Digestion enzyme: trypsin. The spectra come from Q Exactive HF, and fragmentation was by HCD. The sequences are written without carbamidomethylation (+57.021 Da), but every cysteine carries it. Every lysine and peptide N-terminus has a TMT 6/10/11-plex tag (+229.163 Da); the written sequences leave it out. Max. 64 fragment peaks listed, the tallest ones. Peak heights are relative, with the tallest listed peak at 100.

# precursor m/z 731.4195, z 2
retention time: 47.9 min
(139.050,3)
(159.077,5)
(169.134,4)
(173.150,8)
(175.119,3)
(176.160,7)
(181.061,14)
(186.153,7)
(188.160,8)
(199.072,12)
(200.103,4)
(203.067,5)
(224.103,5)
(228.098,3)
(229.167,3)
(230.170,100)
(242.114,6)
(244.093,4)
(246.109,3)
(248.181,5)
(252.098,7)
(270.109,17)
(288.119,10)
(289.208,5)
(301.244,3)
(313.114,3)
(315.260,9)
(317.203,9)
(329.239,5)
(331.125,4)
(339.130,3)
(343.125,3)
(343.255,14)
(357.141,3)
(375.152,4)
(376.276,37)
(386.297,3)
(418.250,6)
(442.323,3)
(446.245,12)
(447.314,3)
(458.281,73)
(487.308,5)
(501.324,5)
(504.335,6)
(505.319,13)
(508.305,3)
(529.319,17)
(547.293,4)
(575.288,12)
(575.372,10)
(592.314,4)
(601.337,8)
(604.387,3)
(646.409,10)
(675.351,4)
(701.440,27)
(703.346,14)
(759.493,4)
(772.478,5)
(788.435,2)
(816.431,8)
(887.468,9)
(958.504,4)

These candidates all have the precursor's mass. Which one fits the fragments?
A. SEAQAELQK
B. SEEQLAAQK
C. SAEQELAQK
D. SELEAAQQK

Candidate B: SEEQLAAQK. b and y ions with a match: 5 for A, 12 for B, 6 for C and 5 for D.

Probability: 99%
Fragment assignments: {"cleaved tag": 230.170, "y1": 376.276, "b4": 703.346, "b2": 446.245, "b3": 575.288, "y4": 646.409, "y3": 575.372, "b1": 317.203, "b6": 887.468, "b5": 816.431, "y2": 504.335, "a2": 418.250, "a1": 289.208, "y2-NH3": 487.308, "b7": 958.504, "a3": 547.293, "a4": 675.351, "y5": 759.493, "a5": 788.435}